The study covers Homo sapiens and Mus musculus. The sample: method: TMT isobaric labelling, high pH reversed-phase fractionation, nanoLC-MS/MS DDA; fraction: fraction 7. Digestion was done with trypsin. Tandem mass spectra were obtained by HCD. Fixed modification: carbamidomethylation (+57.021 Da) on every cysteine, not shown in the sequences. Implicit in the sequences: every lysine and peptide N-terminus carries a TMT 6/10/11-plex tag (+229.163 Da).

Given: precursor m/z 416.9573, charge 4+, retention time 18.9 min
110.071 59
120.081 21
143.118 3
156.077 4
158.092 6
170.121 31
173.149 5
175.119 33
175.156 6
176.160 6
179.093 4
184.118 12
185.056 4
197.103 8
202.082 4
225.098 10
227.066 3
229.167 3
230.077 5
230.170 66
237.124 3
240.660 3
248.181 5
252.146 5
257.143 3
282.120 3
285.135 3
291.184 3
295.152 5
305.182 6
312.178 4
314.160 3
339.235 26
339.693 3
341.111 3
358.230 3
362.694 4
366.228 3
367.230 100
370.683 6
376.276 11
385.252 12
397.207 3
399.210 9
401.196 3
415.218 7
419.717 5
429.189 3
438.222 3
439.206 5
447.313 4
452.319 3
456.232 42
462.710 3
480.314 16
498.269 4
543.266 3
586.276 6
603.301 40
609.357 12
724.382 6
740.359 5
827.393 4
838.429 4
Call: HLEN[+0.9840]NSHFGSHR
Confidence in the match: probable, 95%
PTMs: deamidation on N4
Molecular formula: C68[13C]4H106N23[15N]O22
Calculated mass: 1663.8018 Da
Matched intensity: 79%
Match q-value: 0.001
Protein: ATP-dependent RNA helicase A (Dhx9, O70133)
Taxon: Mus musculus
Stretches of unproven order: none
Explained peaks:
  175.119 y1
  312.178 y2
  399.210 y3
  456.232 y4
  603.301 y5
  740.359 y6
  370.683 y6^2
  827.393 y7
  367.230 b1
  184.118 b1^2
  480.314 b2
  240.660 b2^2
  609.357 b3
  305.182 b3^2
  724.382 b4
  362.694 b4^2
  838.429 b5
  419.717 b5^2
  158.092 y1-17
  295.152 y2-17
  438.222 y4-18
  439.206 y4-17
  586.276 y5-17
  462.710 y8-17^2
  339.235 a1
  452.319 a2
  197.103 int. SH-28
  202.082 int. NS
  225.098 int. SH
  230.077 int. N[+0.9840]N
  282.120 int. GSH
  285.135 int. HF
  429.189 int. SHFG
  110.071 immonium H
  120.081 immonium F
  230.170 tag ion